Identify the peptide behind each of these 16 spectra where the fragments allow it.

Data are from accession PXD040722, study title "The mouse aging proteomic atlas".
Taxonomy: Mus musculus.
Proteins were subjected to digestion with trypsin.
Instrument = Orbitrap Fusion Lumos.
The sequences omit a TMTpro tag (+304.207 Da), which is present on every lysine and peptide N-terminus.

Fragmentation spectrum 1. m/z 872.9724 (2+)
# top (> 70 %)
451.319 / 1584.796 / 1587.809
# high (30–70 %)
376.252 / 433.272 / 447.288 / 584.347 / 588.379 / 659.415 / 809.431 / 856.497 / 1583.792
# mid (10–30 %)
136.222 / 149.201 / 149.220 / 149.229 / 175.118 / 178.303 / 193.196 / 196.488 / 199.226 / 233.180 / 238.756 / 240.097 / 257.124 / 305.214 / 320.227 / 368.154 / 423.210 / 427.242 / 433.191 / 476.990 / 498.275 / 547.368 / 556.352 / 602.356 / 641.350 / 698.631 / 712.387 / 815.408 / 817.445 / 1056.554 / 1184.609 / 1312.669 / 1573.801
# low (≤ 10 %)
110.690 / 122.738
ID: unassigned

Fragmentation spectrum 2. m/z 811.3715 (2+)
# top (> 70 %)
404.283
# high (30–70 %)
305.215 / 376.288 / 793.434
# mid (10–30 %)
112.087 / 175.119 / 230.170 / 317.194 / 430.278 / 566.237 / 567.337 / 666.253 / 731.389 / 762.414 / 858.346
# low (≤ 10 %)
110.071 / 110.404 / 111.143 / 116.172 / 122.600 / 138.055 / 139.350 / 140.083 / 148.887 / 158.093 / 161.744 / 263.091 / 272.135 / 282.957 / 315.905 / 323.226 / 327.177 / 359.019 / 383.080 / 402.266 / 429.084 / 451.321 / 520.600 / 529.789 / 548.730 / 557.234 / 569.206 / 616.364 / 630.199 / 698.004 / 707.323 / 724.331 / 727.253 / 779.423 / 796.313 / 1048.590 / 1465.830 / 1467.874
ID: no peptide assigned

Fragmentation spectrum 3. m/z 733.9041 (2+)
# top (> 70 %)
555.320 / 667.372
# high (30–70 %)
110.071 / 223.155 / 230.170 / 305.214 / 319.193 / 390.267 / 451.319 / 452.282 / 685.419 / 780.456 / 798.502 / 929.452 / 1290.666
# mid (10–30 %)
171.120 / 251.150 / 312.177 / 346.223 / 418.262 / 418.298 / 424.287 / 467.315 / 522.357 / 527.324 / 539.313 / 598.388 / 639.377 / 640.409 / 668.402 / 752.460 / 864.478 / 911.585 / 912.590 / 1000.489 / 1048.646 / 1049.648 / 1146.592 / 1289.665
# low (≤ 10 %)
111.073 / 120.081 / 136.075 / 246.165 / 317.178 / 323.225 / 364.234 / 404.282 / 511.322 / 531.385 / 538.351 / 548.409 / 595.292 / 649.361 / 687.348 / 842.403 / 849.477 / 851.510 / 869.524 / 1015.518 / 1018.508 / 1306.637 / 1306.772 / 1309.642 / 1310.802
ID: no peptide assigned

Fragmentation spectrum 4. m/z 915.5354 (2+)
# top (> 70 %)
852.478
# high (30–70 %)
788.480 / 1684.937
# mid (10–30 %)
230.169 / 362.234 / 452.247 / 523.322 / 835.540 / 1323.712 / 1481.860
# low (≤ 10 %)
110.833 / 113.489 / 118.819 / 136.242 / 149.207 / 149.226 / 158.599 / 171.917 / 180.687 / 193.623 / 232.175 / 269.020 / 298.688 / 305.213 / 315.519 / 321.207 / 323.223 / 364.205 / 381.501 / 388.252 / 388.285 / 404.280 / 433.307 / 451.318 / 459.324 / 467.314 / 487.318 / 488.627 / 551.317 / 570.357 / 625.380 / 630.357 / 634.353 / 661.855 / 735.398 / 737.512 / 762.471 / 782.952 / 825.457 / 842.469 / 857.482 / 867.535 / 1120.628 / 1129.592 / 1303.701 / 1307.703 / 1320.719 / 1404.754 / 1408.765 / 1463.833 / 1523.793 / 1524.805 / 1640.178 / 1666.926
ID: unidentified

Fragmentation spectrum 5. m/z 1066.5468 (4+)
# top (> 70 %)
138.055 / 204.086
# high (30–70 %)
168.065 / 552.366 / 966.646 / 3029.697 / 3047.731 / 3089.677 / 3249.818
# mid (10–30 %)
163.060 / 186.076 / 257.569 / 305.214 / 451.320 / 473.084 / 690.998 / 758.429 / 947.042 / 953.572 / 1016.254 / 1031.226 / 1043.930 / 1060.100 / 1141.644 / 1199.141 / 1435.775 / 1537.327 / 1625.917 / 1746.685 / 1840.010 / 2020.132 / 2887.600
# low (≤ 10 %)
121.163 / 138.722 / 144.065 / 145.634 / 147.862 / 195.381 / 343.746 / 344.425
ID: unidentified

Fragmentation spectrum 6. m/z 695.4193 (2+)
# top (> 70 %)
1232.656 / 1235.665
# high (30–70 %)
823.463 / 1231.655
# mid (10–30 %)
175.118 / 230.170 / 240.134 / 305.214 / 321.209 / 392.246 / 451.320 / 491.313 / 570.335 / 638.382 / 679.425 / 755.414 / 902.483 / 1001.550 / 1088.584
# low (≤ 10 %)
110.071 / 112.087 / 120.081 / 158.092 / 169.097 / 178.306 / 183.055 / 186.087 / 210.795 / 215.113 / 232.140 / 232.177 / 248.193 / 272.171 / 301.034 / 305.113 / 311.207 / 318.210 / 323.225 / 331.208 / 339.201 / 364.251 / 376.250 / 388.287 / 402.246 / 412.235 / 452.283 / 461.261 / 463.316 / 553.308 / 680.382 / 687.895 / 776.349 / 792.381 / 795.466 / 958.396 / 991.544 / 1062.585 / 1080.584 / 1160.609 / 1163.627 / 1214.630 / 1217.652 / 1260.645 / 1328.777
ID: unassigned

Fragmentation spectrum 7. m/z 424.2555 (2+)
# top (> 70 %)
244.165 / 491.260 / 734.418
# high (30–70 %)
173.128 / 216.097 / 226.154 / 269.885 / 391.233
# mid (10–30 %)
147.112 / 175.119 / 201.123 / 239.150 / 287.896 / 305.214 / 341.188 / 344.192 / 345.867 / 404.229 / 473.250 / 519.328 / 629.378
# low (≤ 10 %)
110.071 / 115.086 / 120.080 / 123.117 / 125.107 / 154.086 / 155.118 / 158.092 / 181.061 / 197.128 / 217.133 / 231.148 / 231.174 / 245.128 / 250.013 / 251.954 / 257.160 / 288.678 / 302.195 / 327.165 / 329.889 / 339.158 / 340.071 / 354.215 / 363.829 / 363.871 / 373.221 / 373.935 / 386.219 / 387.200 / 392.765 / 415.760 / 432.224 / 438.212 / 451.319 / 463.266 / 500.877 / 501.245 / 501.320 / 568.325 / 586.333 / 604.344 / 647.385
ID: unidentified

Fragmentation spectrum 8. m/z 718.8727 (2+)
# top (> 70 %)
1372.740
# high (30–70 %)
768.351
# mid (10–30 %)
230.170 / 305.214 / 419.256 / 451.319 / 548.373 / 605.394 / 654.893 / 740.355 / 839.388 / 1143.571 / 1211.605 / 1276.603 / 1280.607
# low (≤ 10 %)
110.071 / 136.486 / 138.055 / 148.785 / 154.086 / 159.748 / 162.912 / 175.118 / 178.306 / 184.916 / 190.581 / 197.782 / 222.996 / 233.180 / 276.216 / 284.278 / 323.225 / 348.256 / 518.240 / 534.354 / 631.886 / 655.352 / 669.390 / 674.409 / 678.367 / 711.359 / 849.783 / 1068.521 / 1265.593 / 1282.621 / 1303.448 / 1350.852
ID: no peptide assigned

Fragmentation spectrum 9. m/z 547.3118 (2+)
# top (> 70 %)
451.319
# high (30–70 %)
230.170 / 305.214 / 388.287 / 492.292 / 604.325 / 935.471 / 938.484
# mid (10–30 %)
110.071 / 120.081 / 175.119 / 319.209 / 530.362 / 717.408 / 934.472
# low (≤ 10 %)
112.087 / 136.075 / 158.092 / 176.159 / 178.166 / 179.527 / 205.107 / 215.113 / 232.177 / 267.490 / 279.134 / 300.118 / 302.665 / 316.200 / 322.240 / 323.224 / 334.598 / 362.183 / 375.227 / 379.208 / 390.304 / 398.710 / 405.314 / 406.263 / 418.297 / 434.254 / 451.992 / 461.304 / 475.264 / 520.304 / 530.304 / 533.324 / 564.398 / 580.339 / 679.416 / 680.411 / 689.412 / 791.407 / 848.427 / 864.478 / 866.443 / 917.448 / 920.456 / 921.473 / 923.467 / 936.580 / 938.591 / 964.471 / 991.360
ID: no reliable match

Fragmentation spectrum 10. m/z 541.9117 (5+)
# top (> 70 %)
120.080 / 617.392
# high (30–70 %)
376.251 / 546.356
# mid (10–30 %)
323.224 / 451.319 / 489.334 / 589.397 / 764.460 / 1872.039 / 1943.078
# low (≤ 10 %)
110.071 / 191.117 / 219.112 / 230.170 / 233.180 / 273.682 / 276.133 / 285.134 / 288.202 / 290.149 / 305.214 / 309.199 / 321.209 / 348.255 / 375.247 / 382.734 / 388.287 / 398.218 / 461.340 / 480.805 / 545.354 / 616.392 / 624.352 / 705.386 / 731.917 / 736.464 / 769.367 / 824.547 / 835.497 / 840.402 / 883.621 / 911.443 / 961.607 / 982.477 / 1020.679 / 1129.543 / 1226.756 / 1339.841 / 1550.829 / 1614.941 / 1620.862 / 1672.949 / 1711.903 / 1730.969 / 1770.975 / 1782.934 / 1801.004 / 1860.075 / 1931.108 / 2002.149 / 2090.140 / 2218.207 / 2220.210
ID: unidentified

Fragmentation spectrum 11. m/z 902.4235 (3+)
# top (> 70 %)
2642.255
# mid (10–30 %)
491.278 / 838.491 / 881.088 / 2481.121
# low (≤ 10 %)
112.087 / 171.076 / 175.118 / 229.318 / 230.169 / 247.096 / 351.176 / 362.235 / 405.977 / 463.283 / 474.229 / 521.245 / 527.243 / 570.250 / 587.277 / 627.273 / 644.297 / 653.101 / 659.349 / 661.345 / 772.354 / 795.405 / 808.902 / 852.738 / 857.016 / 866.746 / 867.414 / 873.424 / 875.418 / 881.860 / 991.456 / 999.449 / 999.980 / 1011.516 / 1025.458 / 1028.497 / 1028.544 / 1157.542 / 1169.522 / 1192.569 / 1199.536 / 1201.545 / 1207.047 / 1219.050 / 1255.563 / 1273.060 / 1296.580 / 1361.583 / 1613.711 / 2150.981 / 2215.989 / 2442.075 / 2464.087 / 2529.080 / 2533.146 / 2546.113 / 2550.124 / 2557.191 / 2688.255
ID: not identified

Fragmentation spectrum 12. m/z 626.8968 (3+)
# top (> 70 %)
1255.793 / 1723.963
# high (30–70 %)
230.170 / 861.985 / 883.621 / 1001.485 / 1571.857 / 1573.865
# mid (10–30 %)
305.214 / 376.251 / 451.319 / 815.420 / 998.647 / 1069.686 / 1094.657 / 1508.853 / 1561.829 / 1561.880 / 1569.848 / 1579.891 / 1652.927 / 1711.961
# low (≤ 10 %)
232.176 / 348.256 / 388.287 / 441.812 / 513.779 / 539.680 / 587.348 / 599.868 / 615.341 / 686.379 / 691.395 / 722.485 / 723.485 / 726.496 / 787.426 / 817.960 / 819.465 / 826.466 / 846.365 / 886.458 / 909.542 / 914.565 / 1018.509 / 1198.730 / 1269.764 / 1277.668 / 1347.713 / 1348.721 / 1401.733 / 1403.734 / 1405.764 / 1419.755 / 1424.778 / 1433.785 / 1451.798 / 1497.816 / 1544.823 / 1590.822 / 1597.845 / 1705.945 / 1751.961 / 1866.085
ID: not identified

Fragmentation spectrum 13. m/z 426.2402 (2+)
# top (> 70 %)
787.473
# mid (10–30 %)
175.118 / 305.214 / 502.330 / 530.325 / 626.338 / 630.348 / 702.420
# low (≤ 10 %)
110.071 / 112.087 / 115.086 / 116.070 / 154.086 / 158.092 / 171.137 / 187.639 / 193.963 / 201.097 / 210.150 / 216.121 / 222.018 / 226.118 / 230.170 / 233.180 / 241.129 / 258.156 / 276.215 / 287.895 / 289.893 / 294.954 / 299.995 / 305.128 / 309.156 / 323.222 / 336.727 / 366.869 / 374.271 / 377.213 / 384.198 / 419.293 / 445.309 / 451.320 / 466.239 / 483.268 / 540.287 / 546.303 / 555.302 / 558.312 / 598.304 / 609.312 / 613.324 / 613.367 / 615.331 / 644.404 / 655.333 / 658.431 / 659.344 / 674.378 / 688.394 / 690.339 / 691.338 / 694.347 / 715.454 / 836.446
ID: unassigned

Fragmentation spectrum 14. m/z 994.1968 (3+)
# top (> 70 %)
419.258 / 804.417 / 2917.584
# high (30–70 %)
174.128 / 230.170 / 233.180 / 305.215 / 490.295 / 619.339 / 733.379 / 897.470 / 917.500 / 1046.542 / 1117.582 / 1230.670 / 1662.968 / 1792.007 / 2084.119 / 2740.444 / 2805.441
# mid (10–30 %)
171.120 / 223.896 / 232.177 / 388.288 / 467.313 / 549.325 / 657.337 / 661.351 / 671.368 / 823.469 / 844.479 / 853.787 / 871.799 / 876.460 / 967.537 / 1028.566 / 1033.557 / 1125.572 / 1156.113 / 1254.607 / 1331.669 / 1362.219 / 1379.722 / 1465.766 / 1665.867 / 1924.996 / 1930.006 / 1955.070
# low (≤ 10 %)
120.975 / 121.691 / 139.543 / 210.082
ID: no reliable match

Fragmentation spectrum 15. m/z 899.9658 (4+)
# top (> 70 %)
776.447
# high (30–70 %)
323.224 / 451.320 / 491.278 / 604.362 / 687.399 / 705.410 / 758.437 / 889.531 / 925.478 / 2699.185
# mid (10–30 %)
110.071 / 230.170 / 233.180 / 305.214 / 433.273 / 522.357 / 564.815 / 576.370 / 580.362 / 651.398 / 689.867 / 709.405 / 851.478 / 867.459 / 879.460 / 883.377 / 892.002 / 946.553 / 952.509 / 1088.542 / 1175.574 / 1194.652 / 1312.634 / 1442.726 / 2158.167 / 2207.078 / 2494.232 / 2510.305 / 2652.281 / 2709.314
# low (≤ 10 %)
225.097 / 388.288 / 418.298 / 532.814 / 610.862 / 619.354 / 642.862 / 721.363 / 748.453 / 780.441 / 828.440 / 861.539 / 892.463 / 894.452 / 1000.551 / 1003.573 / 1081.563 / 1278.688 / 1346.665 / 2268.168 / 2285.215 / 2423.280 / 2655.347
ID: none found

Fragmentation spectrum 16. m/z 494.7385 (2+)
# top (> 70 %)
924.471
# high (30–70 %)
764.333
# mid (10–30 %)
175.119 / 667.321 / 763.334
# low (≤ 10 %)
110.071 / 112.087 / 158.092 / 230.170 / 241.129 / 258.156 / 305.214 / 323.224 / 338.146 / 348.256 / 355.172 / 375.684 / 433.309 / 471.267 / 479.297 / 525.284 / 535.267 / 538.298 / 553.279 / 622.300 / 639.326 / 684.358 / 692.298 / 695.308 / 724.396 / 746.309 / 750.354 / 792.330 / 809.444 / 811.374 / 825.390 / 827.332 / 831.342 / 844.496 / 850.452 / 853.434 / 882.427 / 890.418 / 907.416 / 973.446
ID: no peptide assigned